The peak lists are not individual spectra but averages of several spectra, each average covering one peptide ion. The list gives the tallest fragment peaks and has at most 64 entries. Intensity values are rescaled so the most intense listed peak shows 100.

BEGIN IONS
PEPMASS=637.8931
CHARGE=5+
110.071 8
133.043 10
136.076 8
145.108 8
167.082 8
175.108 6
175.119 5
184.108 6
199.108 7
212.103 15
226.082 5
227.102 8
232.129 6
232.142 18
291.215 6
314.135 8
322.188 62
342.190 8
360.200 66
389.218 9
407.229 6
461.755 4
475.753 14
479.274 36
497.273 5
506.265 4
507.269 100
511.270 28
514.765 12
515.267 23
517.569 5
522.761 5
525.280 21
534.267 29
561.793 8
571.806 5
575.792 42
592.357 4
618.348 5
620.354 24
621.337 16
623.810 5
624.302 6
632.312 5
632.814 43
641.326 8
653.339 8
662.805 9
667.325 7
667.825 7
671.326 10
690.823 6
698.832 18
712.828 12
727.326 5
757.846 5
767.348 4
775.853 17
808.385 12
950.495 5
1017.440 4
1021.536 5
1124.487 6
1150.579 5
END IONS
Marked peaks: [(175.119, "y1"), (322.188, "y2"), (534.267, "y4"), (671.326, "y5"), (808.385, "y6"), (1124.487, "y9"), (662.805, "y11²⁺"), (727.326, "y12²⁺"), (775.853, "y13²⁺"), (517.569, "y13³⁺"), (950.495, "b7"), (475.753, "b7²⁺"), (1021.536, "b8"), (511.270, "b8²⁺"), (1150.579, "b9"), (575.792, "b9²⁺"), (632.814, "b10²⁺"), (712.828, "b11²⁺"), (623.810, "b10-H2O²⁺"), (624.302, "b10-NH3²⁺"), (314.135, "int. PES"), (110.071, "H immonium"), (133.043, "C(cam) immonium"), (136.076, "Y immonium"), (145.108, "cleaved tag")]
Sequences that fit:
1. [iTRAQ4plex]-NFRPAGYAENC[Carbamidomethyl]PNPESINSDHHPDFR [99%]
PTMs: an iTRAQ 4-plex tag on the N-terminus and carbamidomethylation on C11
Formula: C134[13C]3H197N42[15N]O44S
Theoretical neutral mass: 3184.4291 Da
Share of listed intensity explained: 41%
Backbone bonds with an ion: 14 of 25

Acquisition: Material from Plasmodium falciparum was analysed. Acquired with HCD fragmentation.